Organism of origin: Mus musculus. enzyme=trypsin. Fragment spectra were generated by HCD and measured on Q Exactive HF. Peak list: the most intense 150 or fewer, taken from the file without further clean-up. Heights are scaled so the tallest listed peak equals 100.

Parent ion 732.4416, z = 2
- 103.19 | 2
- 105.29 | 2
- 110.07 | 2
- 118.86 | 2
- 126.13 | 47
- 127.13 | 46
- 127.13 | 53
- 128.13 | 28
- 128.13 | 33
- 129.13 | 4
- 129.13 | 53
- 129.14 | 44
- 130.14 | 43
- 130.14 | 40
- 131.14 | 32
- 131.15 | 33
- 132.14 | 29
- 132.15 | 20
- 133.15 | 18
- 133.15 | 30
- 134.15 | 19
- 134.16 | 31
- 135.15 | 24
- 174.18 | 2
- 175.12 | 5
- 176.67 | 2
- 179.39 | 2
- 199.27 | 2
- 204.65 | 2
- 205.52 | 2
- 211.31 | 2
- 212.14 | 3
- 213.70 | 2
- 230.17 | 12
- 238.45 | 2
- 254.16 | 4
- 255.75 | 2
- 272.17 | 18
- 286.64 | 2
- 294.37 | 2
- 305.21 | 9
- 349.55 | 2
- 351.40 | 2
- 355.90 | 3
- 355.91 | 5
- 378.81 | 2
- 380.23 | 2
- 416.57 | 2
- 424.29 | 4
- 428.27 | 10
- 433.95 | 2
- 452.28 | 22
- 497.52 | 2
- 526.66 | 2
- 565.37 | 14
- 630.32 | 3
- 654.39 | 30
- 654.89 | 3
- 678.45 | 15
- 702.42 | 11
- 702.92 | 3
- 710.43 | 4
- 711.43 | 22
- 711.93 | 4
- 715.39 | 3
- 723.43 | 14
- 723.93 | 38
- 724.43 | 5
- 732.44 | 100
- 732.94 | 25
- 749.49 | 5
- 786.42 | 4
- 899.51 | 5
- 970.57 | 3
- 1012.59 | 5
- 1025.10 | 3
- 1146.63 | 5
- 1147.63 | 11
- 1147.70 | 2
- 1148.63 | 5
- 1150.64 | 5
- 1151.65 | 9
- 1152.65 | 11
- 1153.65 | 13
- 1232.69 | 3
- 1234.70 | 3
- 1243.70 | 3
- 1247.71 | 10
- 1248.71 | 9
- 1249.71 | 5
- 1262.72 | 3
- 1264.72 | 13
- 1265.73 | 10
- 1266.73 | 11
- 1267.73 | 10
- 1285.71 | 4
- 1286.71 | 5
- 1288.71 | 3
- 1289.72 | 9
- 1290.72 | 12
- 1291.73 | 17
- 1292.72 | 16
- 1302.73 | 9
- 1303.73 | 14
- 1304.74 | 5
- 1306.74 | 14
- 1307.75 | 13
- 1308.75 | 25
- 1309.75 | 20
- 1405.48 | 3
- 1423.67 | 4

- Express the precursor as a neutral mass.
  Neutral mass = 2 × (m/z − 1.00728) = 1462.869 Da.

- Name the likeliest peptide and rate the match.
  [TMTpro]-FLIATGERPR (confident)

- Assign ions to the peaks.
  175.12 y1; 272.17 y2; 428.27 y3; 715.39 y6; 786.42 y7; 899.51 y8; 1012.59 y9; 452.28 b1; 565.37 b2; 678.45 b3; 749.49 b4; 254.16 y2-H2O; 424.29 a1; 723.43 precursor-H2O 2+; 723.93 precursor-NH3 2+; 732.44 precursor 2+; 305.21 tag ion; 126.13 reporter; 127.13 reporter; 127.13 reporter; 128.13 reporter; 128.13 reporter; 129.13 reporter; 129.13 reporter; 129.14 reporter; 130.14 reporter; 130.14 reporter; 131.14 reporter; 131.15 reporter; 132.14 reporter; 132.15 reporter; 133.15 reporter; 133.15 reporter; 134.15 reporter; 134.16 reporter; 135.15 reporter; 724.43 precursor-NH3 2+ M+1; 732.94 precursor 2+ M+1

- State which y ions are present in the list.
  y1, y2, y3, y6, y7, y8 and y9.

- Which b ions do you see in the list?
  b1, b2, b3 and b4.

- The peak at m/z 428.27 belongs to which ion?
  The signal at m/z 428.27 is annotated y3: the last 3 residues (RPR), charge 1+.

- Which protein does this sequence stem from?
  Thioredoxin reductase 1, cytoplasmic (Txnrd1, Q9JMH6), residues 271 to 280.